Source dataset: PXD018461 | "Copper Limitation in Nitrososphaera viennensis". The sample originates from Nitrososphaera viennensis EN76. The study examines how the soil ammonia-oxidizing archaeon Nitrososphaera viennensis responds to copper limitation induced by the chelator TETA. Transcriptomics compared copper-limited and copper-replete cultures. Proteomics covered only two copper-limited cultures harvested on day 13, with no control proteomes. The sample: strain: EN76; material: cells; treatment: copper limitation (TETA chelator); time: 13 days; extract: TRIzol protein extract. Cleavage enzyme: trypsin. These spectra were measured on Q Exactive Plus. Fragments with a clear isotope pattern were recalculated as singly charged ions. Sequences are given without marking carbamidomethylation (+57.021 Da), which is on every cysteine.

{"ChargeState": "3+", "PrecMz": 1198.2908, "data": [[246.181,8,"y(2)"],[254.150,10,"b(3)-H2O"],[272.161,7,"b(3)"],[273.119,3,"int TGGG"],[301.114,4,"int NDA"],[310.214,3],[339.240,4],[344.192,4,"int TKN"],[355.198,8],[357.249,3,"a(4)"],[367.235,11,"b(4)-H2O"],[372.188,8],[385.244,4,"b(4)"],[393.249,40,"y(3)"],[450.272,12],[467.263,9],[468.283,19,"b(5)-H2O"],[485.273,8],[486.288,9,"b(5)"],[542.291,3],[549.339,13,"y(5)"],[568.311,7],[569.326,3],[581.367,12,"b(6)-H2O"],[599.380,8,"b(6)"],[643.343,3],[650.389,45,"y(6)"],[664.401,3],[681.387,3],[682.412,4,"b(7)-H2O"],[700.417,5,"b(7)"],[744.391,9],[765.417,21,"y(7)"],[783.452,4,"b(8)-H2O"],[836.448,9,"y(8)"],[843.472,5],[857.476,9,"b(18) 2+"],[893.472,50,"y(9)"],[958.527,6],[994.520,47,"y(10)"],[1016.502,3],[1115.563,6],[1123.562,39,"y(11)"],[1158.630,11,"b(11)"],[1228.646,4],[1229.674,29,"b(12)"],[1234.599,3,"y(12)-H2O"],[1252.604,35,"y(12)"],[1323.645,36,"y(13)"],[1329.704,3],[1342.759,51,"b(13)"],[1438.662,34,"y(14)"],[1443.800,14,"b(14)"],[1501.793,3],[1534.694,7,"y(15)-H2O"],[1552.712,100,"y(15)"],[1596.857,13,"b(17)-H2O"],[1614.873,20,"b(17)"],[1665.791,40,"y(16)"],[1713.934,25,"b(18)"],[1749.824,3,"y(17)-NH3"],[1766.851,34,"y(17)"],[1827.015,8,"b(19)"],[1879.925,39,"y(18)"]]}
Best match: IGTITLTTKNDAITGGGVLTINDAEETGADTGVFVK
Probability: 99%
Calculated monoisotopic mass: 3591.8520 Da
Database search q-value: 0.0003
Protein match: Uncharacterized protein (NVIE_016740, A0A060HS03)
Residues: 748-783
Observed mass: 3591.851 Da